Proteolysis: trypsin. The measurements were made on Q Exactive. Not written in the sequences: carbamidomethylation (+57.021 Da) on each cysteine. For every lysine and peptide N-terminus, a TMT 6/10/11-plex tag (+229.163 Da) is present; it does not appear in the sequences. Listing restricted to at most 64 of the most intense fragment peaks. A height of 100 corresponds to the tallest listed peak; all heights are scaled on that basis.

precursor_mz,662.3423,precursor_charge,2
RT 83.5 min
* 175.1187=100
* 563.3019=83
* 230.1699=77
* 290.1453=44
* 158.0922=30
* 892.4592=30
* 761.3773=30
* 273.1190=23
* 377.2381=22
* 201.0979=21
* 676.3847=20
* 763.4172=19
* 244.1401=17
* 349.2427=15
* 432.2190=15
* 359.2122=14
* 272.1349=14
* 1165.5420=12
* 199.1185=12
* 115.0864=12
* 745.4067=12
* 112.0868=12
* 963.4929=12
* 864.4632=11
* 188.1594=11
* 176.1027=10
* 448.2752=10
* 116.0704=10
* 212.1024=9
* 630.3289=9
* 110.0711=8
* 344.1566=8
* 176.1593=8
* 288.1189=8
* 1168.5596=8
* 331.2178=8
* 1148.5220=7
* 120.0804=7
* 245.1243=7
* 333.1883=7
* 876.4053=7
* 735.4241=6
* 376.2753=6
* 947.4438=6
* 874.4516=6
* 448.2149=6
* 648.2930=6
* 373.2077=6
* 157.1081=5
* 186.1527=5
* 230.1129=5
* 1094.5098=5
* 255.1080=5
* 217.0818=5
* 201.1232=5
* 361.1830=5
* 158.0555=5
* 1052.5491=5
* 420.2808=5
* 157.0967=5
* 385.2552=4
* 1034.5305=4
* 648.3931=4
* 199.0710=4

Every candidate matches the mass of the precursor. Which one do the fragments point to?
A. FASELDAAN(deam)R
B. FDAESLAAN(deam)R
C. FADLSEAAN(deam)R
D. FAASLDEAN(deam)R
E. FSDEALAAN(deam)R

C fits best. Totals of matched b and y ions: 11 for A, 11 for B, 16 for C, 9 for D and 9 for E.

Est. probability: 0.99
What each peak is:
- immonium R-NH3, 112.0868
- immonium F, 120.0804
- y1-H2O, 157.1081
- y1-NH3, 158.0922
- y1, 175.1187
- internal SE-H2O, 199.0710
- internal LS, 201.1232
- internal SE, 217.0818
- cleaved tag, 230.1699
- y2-H2O, 272.1349
- y2-NH3, 273.1190
- internal SEA, 288.1189
- y2, 290.1453
- y3-NH3, 344.1566
- a1, 349.2427
- y3, 361.1830
- b1, 377.2381
- a2, 420.2808
- y4, 432.2190
- b2, 448.2752
- b3, 563.3019
- y6, 648.2930
- a4, 648.3931
- b4, 676.3847
- a5, 735.4241
- b5-H2O, 745.4067
- y7, 761.3773
- b5, 763.4172
- a6, 864.4632
- b6-H2O, 874.4516
- y8, 876.4053
- b6, 892.4592
- y9, 947.4438
- b7, 963.4929
- b8, 1034.5305